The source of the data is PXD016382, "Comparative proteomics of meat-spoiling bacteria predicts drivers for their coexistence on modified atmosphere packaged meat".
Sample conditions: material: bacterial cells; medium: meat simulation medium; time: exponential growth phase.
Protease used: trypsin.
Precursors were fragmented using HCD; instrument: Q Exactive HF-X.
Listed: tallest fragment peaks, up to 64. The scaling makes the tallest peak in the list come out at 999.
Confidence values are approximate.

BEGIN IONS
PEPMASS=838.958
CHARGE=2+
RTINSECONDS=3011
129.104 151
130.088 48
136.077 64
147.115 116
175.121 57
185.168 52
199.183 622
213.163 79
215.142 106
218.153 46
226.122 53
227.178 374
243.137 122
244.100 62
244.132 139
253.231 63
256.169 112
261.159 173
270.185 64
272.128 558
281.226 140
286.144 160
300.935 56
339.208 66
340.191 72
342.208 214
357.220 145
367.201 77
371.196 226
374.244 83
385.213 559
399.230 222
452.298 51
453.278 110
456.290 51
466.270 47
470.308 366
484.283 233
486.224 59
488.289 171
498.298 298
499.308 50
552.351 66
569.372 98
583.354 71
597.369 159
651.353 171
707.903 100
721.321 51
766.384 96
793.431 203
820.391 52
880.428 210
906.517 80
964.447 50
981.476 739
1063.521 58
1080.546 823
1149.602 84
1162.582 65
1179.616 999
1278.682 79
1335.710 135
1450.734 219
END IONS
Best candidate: LLDGVVVTNDYNLNK
Est. probability: 99%
Calculated mass: 1675.8781 Da | Matched intensity: 75% | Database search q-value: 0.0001 | Protein: PIN/TRAM domain-containing protein (RAK27_12740, A0AAW9KBI3) | Observed mass: 1675.901 Da | Stretches of unproven order: none
Explained peaks: y10 (1179.616), y9 (1080.546), y8 (981.476), a2 (199.183), int(LDGV) (385.213), int(DGV) (272.128), b2 (227.178), b5 (498.298), int(DGVV) (371.196), b4 (399.230), y13 (1450.734), b3 (342.208), y7 (880.428), y2 (261.159), y5 (651.353), y4 (488.289), int(LDG) (286.144), b6 (597.369), y1-H2O (129.104), y3-NH3 (357.220), y2-NH3 (244.132), y12 (1335.710), y1 (147.115), int(GVV) (256.169), a6 (569.372), y6 (766.384), y3 (374.244), y11 (1278.682), y10-NH3 (1162.582), imm(Y) (136.077), y9-NH3 (1063.521), y8-NH3 (964.447), y1-NH3 (130.088)